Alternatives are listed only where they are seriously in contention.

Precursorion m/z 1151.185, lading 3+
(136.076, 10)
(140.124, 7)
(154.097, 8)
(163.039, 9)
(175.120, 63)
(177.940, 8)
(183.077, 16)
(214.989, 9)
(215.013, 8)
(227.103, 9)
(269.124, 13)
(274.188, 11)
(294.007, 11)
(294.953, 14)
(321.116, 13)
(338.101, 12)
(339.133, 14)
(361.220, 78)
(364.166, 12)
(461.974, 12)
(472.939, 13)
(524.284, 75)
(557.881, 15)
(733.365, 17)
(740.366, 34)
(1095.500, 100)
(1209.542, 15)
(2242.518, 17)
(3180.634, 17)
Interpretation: QASSAPLFMLDLYNAM[+15.9949]TNEENPEESEYSVR
Conf.: 0.30
Lower-ranked matches: QASSAPLFM[+15.9949]LDLYNAMTNEENPEESEYSVR (0.30)
Too few site-determining ions to place the modification firmly.
Neutral mass: 3450.533 Da
Peaks accounted for (first sequence):
| m/z | ion |
|---|---|
| 175.120 | y1 |
| 274.188 | y2 |
| 361.220 | y3 |
| 524.284 | y4 |
| 740.366 | y6 |
| 1095.500 | y9 |
| 1209.542 | y10 |
| 183.077 | b2-NH3 |
| 269.124 | b3-H2O |
| 227.103 | internal PE |
| 136.076 | imm(Y) |

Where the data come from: Source species: Homo sapiens. Proteins were cut into peptides with trypsin. MS/MS fragmentation: HCD.